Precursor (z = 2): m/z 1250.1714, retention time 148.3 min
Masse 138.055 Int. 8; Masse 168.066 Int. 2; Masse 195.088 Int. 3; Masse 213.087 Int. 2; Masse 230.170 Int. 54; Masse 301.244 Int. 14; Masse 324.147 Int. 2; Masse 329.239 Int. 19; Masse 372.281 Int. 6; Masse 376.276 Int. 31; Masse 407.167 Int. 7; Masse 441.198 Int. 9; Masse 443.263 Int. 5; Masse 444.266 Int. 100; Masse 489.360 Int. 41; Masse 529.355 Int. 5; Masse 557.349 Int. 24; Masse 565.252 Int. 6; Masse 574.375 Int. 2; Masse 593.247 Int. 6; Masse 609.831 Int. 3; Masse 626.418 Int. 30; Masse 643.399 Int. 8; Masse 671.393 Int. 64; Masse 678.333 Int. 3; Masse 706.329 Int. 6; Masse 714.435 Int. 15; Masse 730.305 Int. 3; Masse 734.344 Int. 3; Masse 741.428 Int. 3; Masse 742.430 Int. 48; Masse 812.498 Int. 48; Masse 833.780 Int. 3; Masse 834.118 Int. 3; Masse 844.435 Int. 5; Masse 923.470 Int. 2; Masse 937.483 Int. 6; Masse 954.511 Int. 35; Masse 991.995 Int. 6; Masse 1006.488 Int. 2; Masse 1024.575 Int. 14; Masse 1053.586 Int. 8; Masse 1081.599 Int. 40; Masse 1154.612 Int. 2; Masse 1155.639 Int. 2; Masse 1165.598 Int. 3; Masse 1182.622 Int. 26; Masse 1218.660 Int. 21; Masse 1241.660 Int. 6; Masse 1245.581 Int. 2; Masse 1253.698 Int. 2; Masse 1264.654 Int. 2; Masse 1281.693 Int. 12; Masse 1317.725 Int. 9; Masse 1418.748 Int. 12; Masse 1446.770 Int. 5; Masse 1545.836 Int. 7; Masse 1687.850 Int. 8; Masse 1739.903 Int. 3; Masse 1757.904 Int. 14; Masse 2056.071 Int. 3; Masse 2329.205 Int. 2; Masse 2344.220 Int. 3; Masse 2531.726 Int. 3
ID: (+229.16)-VDINAPDVEVHGPDWHLK(+229.16)
Assignment confidence: 0.99
Modified residues: a TMT 6/10/11-plex tag on the N-terminus and a TMT 6/10/11-plex tag on K18 | Formula: C108[13C]8H177N27[15N]2O32 | Theoretical neutral mass: 2498.3324 Da | Error: -1.6 ppm | Intensity explained: 89% | From protein: Neuroblast differentiation-associated protein AHNAK (AHNAK, Q09666) | Protein's organism: Homo sapiens | Precursor neutral mass: 2498.328 Da
Labelled peaks: 376.276 (y1+), 489.360 (y2+), 626.418 (y3+), 812.498 (y4+), 1024.575 (y6+), 1081.599 (y7+), 1218.660 (y8+), 1317.725 (y9+), 1446.770 (y10+), 1545.836 (y11+), 1757.904 (y13+), 2056.071 (y16+), 329.239 (b1+), 444.266 (b2+), 557.349 (b3+), 671.393 (b4+), 742.430 (b5+), 954.511 (b7+), 1053.586 (b8+), 1182.622 (b9+), 1281.693 (b10+), 1418.748 (b11+), 1687.850 (b14+), 844.435 (b14++), 1739.903 (y13-H2O+), 1165.598 (b9-NH3+), 1264.654 (b10-NH3+), 301.244 (a1+), 529.355 (a3+), 643.399 (a4+), 714.435 (a5+), 1253.698 (a10+), 1241.660 (parent-NH3++), 195.088 (internal HG), 213.087 (internal PD), 324.147 (internal WH), 407.167 (internal HGPD), 441.198 (internal PDVE), 230.170 (whole tag)

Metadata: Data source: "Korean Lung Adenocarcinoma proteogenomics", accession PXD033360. Taxonomy: Homo sapiens. Conditions of this sample: material: lung tissue; clinical group: never-smoker lung adenocarcinoma without EGFR or ALK alteration; extract: tryptic peptides, high-pH reversed-phase fraction, global proteome; fraction: 10. Enzymatic digestion was performed using trypsin. Instrument and fragmentation method: Q Exactive, HCD.